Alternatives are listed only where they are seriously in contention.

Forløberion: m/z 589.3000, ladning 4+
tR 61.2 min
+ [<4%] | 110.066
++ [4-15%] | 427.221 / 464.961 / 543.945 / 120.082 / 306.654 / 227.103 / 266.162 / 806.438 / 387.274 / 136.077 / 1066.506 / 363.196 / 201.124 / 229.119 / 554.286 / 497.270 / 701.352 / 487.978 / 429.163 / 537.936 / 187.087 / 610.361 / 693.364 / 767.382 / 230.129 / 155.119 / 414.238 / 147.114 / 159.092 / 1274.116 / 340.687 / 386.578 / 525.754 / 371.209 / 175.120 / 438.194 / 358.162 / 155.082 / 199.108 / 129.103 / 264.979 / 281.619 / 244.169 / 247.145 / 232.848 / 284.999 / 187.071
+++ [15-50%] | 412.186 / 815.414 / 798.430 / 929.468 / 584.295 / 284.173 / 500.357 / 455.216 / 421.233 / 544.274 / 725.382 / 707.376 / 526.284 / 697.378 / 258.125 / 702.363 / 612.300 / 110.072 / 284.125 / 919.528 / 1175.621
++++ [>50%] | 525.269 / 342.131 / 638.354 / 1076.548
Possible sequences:
1. IPGEQISPEDIVFMTIYHHK (very likely)
Modified residues: none | Monoisotopic mass: 2353.1777 Da | Precursor error: -2.9 ppm | Share of listed intensity explained: 76% | Bonds covered: 14 of 19 | Source protein: Isopentenyl-diphosphate delta-isomerase 2 (IDI2, Q9BXS1) | Measured neutral mass: 2353.171 Da
Peak labels: 525.269 -> b5, 342.131 -> PED internal, 638.354 -> b6, 1076.548 -> y8, 412.186 -> PGEQ internal, 815.414 -> y13 2+, 798.430 -> y6, 929.468 -> y7, 584.295 -> y4, 284.173 -> y2, 455.216 -> PEDI internal, 421.233 -> y3, 725.382 -> b7, 707.376 -> b7-H2O, 697.378 -> y5, 702.363 -> y11 2+, 612.300 -> PGEQIS internal, 110.072 -> immonium H, 284.125 -> PGE internal, 1175.621 -> y9, 427.221 -> ISPE internal, 543.945 -> y13 3+, 120.082 -> immonium F, 227.103 -> PE internal, 266.162 -> y2-H2O, 136.077 -> immonium Y, 1066.506 -> b10, 201.124 -> IS internal, 229.119 -> DI internal, 554.286 -> PEDIV internal, 701.352 -> PEDIVF internal, 429.163 -> SPED internal, 610.361 -> a6, 693.364 -> y11-H2O 2+, 147.114 -> y1, 438.194 -> YHH internal, 358.162 -> EDI internal, 155.082 -> PG internal, 199.108 -> PE-CO internal, 129.103 -> y1-H2O, 247.145 -> VF internal, 187.071 -> GE internal

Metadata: Species of origin: Homo sapiens. Fragment ions were generated by HCD.